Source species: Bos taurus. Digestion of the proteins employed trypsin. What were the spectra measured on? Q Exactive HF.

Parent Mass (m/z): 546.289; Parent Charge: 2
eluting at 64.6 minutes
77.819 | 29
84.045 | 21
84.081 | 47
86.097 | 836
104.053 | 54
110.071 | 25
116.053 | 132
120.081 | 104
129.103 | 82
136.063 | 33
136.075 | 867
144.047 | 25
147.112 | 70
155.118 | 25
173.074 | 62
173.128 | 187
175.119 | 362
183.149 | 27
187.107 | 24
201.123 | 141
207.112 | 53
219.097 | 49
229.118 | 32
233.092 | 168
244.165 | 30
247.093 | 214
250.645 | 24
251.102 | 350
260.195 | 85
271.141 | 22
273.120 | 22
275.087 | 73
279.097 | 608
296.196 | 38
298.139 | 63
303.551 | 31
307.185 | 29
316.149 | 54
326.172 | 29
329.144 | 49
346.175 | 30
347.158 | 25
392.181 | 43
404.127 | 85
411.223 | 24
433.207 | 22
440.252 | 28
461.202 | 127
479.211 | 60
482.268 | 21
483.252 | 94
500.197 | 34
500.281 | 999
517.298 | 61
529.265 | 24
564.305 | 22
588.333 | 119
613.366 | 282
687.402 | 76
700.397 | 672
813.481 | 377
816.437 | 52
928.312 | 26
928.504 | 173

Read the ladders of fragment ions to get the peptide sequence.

Converting the precursor at m/z 546.289 (2+) to neutral mass gives 1090.563 Da.

y ladder, starting at 19.018 for water plus a proton, read from the C-terminus:
y1 175.119: +156.101 = R
y ion 500.281: +325.162 = an unassigned stretch
y ion 613.366: +113.085 = L/I
y ion 700.397: +87.031 = S
y ion 813.481: +113.084 = L/I
y ion 928.504: +115.023 = D
Final y -> MH+: 163.07 = Y

b ions in order from the N-terminus, measured from a proton (1.007):
b2 279.097: +278.090 = maybe D + Y, or F + M, or M + M(+15.99); order not shown
b3 392.181: +113.084 = L/I
b4 479.211: +87.030 = S

Partial sequence: YDLSL<325.162>R. Each L may be isoleucine.

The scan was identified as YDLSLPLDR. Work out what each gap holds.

325.162 Da is PLD, whose residues add up to 325.164.
Peptide mass: 1090.566 Da (calculated).

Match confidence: 99%
Assignments: {"175.12": "y1", "500.28": "y4", "250.65": "y4^2+", "613.37": "y5", "307.19": "y5^2+", "700.40": "y6", "813.48": "y7", "928.50": "y8", "279.10": "b2", "392.18": "b3", "479.21": "b4", "273.12": "y2-NH3", "482.27": "y4-H2O", "483.25": "y4-NH3", "461.20": "b4-H2O", "251.10": "a2", "173.13": "LS-CO internal", "201.12": "LS internal", "229.12": "DL internal", "298.14": "DLS-H2O internal", "316.15": "DLS internal", "326.17": "PLD internal", "86.10": "immonium L/I", "136.08": "immonium Y"}